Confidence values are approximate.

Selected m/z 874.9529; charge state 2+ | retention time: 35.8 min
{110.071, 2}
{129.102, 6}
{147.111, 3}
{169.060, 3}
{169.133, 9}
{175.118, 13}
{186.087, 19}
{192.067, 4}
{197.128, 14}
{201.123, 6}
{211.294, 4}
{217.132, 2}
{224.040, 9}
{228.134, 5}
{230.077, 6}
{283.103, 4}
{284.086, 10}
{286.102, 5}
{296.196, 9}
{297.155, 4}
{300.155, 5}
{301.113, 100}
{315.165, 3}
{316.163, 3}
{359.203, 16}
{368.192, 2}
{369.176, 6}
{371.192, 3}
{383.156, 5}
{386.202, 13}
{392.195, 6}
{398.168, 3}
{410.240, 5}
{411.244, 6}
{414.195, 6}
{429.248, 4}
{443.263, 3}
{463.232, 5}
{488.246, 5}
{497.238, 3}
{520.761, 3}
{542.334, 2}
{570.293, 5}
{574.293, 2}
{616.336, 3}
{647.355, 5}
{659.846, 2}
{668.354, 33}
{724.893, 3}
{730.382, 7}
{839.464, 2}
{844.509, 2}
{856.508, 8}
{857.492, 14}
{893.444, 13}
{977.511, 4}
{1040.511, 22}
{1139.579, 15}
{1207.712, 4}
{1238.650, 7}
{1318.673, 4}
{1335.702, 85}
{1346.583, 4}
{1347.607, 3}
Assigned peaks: 175.118 y1 +R; 359.203 y3 +PS; 488.246 y4 +E; 616.336 y5 +K; 730.382 y6 +N; 893.444 y7 +Y; 1040.511 y8 +F; 520.761 y8(2+); 1139.579 y9 +V; 570.293 y9(2+); 1238.650 y10 +V; 1335.702 y11 +P; 668.354 y11(2+); 724.893 y12(2+) +I; 186.087 b2 +AN; 301.113 b3 +D; 414.195 b4 +I; 1318.673 y11-NH3; 659.846 y11-NH3(2+); 169.060 b2-NH3; 283.103 b3-H2O; 284.086 b3-NH3; 386.202 a4; 169.133 int. PV-CO; 197.128 int. PV; 230.077 int. ND; 296.196 int. PVV; 443.263 int. PVVF
Peptide: ANDIPVVFYNKEPSR (99%)
Molecular formula: C79H121N21O24
Bond coverage: 12 of 14
Measured neutral mass: 1747.891 Da

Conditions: Protease for the digest: trypsin. Spectrometer: Q Exactive HF.